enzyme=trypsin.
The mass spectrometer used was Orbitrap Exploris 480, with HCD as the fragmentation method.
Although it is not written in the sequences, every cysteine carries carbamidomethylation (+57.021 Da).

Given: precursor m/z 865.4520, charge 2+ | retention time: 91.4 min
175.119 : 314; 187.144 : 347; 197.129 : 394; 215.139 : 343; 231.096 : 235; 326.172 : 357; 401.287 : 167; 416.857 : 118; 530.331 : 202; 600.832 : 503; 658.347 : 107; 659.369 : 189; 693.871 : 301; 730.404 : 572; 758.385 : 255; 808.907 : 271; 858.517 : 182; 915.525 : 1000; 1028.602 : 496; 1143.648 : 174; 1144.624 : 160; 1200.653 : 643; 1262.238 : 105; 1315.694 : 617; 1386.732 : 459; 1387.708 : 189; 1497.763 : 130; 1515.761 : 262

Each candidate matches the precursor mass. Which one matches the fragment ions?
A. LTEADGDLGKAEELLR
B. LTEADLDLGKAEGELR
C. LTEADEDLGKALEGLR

Candidate A, LTEADGDLGKAEELLR.

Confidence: confident
Assigned peaks: y1 (175.119); a2 (187.144); b2-H2O (197.129); b2 (215.139); internal TE (231.096); b3-H2O (326.172); y3 (401.287); y4 (530.331); y11^2 (600.832); y12^2 (658.347); y5 (659.369); y13^2 (693.871); y6 (730.404); y14^2 (758.385); y15^2 (808.907); y7 (858.517); y8 (915.525); y9 (1028.602); y10 (1143.648); y11 (1200.653); y12 (1315.694); y13 (1386.732); y14-H2O (1497.763); y14 (1515.761)